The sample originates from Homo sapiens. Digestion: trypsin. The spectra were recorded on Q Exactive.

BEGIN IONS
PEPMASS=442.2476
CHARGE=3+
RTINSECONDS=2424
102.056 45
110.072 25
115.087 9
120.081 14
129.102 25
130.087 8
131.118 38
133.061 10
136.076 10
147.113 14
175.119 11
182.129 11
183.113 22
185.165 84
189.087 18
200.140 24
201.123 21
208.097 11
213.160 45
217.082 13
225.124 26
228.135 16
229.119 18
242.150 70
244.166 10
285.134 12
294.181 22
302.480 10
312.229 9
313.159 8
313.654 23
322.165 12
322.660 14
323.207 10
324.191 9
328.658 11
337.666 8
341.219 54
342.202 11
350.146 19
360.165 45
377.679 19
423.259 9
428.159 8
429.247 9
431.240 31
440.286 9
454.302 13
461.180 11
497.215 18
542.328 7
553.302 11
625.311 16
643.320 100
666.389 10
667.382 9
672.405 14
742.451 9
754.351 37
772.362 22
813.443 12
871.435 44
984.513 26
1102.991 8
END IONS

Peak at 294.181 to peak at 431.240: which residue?
Here the gap is 137.059, a match for histidine (H) with its residue mass of 137.059.

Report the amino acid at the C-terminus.
That is lysine (K).

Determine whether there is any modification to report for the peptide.
Nope.

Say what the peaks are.
147.113 → y1
294.181 → y2
431.240 → y3
643.320 → y5
322.165 → y5^2+
772.362 → y6
871.435 → y7
984.513 → y8
242.150 → b2
341.219 → b3
454.302 → b4
129.102 → y1-H2O
130.087 → y1-NH3
625.311 → y5-H2O
313.159 → y5-H2O^2+
313.654 → y5-NH3^2+
754.351 → y6-H2O
377.679 → y6-H2O^2+
225.124 → b2-NH3
323.207 → b3-H2O
324.191 → b3-NH3
185.165 → int VL-CO
200.140 → int QV-CO
201.123 → int VE-CO
213.160 → int VL
228.135 → int QV
229.119 → int VE
285.134 → int HF
312.229 → int VLV
342.202 → int LVE
350.146 → int PDH
440.286 → int QVLV
497.215 → int PDHF
102.056 → imm(E)
110.072 → imm(H)
120.081 → imm(F)

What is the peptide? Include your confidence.
IQVLVEPDHFK [0.99]

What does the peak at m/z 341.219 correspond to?
Peak m/z 341.219 -> b3: the first 3 residues (IQV), charge 1+.

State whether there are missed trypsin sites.
No, none.